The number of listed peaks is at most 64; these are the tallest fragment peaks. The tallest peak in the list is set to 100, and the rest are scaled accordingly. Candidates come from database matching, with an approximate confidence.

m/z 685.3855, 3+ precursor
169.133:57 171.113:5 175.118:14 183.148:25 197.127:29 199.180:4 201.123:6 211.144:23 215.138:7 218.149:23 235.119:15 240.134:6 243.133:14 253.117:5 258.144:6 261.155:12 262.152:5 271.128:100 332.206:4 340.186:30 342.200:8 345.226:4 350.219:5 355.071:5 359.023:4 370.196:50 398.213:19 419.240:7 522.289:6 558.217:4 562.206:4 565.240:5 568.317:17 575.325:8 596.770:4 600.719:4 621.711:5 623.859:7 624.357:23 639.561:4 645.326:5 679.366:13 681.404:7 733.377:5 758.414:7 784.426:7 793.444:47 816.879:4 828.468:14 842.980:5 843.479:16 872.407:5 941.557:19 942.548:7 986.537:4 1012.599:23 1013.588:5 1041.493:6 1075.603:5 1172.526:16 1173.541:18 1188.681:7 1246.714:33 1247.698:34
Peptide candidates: {"[+42.0106]-IDVVPIEPHALFLGIHGGK": "99%"}
Modified residues: acetylation on the N-terminus; Monoisotopic mass: 2053.1360 Da; Bonds covered: 12 of 18; Protein: Interleukin-1 receptor antagonist protein (IL1RN, P18510); Protein's organism: Homo sapiens; Neutral mass: 2053.135 Da; Order not shown by the fragments: I1-D2, P5-E7, G14-I15, G17-K19
Ions assigned:
169.133 57 internal VP-28
171.113 5 internal LG
175.118 14 ?
183.148 25 internal PI-28
197.127 29 internal VP
199.180 4 ?
201.123 6 ?
211.144 23 internal PI
215.138 7 ?
218.149 23 ?
235.119 15 internal PH
240.134 6 ?
243.133 14 a2
253.117 5 b2-18
258.144 6 ?
261.155 12 y3
262.152 5 ?
271.128 100 b2
332.206 4 ?
340.186 30 internal PIE
342.200 8 a3
345.226 4 ?
350.219 5 ?
355.071 5 ?
359.023 4 ?
370.196 50 b3
398.213 19 y4
419.240 7 internal PHAL
522.289 6 ?
558.217 4 ?
562.206 4 ?
565.240 5 ?
568.317 17 y6
575.325 8 y11^2
596.770 4 ?
600.719 4 ?
621.711 5 ?
623.859 7 y12^2
624.357 23 ?
639.561 4 ?
645.326 5 ?
679.366 13 y13-18^2
681.404 7 y7
733.377 5 ?
758.414 7 ?
784.426 7 ?
793.444 47 y15^2
816.879 4 ?
828.468 14 y8
842.980 5 y16^2
843.479 16 ?
872.407 5 ?
941.557 19 y9
942.548 7 ?
986.537 4 ?
1012.599 23 y10
1013.588 5 ?
1041.493 6 ?
1075.603 5 ?
1172.526 16 ?
1173.541 18 ?
1188.681 7 ?
1246.714 33 y12
1247.698 34 ?

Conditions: The biological source of the sample is Homo sapiens. Recorded for this sample: material: monocyte culture supernatant (secretome); method: SDS-PAGE in-gel digest, nanoLC-MS/MS Q Exactive HCD, label-free. The proteins had been digested by trypsin. Acquired with HCD fragmentation.